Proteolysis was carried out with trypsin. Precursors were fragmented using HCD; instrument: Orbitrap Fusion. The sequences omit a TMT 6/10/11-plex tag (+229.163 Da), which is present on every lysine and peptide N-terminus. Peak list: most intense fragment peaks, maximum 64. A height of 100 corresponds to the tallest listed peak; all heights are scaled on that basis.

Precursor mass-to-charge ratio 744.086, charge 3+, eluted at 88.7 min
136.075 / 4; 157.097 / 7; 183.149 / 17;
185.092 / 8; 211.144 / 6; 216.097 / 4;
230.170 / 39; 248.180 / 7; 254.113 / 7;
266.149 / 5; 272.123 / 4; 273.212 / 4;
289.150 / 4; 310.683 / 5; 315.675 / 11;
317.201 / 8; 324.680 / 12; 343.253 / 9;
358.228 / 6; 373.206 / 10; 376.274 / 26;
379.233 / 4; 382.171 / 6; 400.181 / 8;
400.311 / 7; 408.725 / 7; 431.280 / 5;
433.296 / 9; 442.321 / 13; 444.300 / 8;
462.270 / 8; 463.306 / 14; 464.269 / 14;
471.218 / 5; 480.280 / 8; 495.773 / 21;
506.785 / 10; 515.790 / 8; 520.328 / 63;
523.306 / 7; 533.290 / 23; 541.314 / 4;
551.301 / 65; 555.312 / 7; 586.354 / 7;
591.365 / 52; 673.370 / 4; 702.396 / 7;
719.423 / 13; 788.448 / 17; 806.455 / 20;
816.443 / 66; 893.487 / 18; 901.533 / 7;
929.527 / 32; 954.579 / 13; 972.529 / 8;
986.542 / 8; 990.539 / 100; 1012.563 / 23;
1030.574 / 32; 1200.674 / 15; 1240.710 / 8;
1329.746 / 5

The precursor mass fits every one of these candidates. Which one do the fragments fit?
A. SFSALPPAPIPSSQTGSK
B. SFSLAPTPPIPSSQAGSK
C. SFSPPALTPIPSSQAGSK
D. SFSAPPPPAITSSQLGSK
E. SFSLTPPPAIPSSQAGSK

Answer: C, SFSPPALTPIPSSQAGSK.

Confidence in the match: confident
Assignments: 990.54 (y8+), 816.44 (b6+), 551.30 (b3+), 520.33 (y3+), 591.37 (y4+), 230.17 (tag ion), 1030.57 (b8+), 929.53 (b7+), 376.27 (y1+), 533.29 (b3-H2O+), 1012.56 (b8-H2O+), 495.77 (y8++), 806.46 (y6+), 893.49 (y7+), 183.15 (PI-CO internal), 788.45 (y6-H2O+), 1200.67 (y10+), 464.27 (b2+), 463.31 (y2+), 719.42 (y5+), 400.18 (PSSQ internal), 185.09 (SP internal), 1240.71 (b10+), 972.53 (y8-H2O+), 317.20 (b1+), 480.28 (PPALT internal), 901.53 (a7+), 254.11 (PSS-H2O internal), 523.31 (a3+), 702.40 (y5-NH3+), 157.10 (SP-CO internal), 211.14 (PI internal), 471.22 (PSSQA internal), 266.15 (PPA internal), 379.23 (PPAL internal), 216.10 (SQ internal), 272.12 (PSS internal)